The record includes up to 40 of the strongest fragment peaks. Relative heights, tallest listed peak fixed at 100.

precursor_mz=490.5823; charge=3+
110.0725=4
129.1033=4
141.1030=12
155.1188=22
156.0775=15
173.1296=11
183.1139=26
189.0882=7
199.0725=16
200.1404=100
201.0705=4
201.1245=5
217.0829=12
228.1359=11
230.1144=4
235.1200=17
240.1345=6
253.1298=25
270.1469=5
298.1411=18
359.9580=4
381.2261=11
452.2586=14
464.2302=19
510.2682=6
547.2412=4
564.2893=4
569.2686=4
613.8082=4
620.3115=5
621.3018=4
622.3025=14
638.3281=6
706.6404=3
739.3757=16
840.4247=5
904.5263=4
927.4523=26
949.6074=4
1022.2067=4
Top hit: NIDTVSTTQEKPH
Posterior probability: 99%
Mods: none
Molecular formula: C61H100N18O24
Calculated monoisotopic mass: 1468.7158 Da
Precursor mass error: +6.3 ppm
Share of listed intensity explained: 73%
Bonds covered: 10 of 12
Protein: Alpha-protein kinase 1 (ALPK1, Q96QP1)
Position in protein: 499-511
Organism: Homo sapiens
Annotated peaks:
110.0725=4 (H immonium)
129.1033=4 (?)
141.1030=12 (?)
155.1188=22 (?)
156.0775=15 (y1)
173.1296=11 (internal-TV-CO)
183.1139=26 (internal-TV-H2O)
189.0882=7 (internal-ST)
199.0725=16 (internal-DT-H2O)
200.1404=100 (a2)
201.0705=4 (?)
201.1245=5 (internal-TV)
217.0829=12 (internal-DT)
228.1359=11 (b2)
230.1144=4 (internal-TQ)
235.1200=17 (y2-H2O)
240.1345=6 (?)
253.1298=25 (y2)
270.1469=5 (?)
298.1411=18 (?)
359.9580=4 (?)
381.2261=11 (y3)
452.2586=14 (?)
464.2302=19 (y8²⁺)
510.2682=6 (y4)
547.2412=4 (?)
564.2893=4 (y10²⁺)
569.2686=4 (?)
613.8082=4 (?)
620.3115=5 (y5-H2O)
621.3018=4 (y5-NH3)
622.3025=14 (?)
638.3281=6 (y5)
706.6404=3 (?)
739.3757=16 (y6)
840.4247=5 (y7)
904.5263=4 (?)
927.4523=26 (y8)
949.6074=4 (?)
1022.2067=4 (?)

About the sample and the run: The sample is from Homo sapiens. Tandem mass spectra were obtained by HCD.